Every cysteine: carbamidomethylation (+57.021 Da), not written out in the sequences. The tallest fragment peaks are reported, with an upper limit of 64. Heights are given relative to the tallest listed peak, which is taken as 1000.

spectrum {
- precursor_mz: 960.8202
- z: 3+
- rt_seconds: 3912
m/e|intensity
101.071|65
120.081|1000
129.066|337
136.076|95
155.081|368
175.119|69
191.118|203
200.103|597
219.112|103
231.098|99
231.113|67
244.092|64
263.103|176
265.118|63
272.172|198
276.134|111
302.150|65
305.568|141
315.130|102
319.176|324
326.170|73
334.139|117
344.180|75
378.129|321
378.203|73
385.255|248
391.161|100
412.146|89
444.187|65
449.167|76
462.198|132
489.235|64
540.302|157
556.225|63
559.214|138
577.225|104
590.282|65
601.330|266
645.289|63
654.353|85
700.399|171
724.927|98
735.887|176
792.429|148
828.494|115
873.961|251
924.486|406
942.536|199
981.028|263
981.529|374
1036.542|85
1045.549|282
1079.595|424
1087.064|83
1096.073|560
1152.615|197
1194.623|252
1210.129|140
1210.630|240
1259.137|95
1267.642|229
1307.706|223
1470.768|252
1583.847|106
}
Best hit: AGAFDDLTELTYLYLDHNKVSELPR (confidence 0.99)
Modifications: none | Precursor mass error: +1.6 ppm | Backbone bonds with an ion: 22 of 24 | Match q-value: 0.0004 | Protein match: Chondroadherin (Chad, O55226) | Neutral mass: 2879.439 Da | Order taken from the database: A1-G2, S21-E22
Fragment annotation: 175.119 -> y1, 272.172 -> y2, 385.255 -> y3, 601.330 -> y5, 700.399 -> y6, 828.494 -> y7, 942.536 -> y8, 1079.595 -> y9, 540.302 -> y9(2+), 1194.623 -> y10, 1307.706 -> y11, 654.353 -> y11(2+), 1470.768 -> y12, 735.887 -> y12(2+), 1583.847 -> y13, 792.429 -> y13(2+), 873.961 -> y14(2+), 924.486 -> y15(2+), 981.028 -> y16(2+), 1045.549 -> y17(2+), 1096.073 -> y18(2+), 1152.615 -> y19(2+), 1210.129 -> y20(2+), 1267.642 -> y21(2+), 129.066 -> b2, 200.103 -> b3, 462.198 -> b5, 577.225 -> b6, 1036.542 -> y17-H2O(2+), 1087.064 -> y18-H2O(2+), 1259.137 -> y21-NH3(2+), 444.187 -> b5-H2O, 559.214 -> b6-H2O, 101.071 -> a2, 191.118 -> int(AF-CO), 219.112 -> int(AF), 231.098 -> int(TE), 263.103 -> int(FD), 265.118 -> int(TY), 276.134 -> int(GAF), 326.170 -> int(LTE-H2O), 334.139 -> int(AFD), 344.180 -> int(LTE), 378.129 -> int(FDD), 378.203 -> int(LTY), 391.161 -> int(GAFD), 449.167 -> int(AFDD), 120.081 -> imm F, 136.076 -> imm Y, 981.529 -> y16(2+) M+1, 1210.630 -> y20(2+) M+1

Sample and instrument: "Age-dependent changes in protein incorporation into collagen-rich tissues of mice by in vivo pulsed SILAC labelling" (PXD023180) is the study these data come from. The specimen is from Mus musculus. The sample: treatment: pulsed SILAC heavy lysine diet. The proteins were cleaved with trypsin. Fragmentation mode: HCD.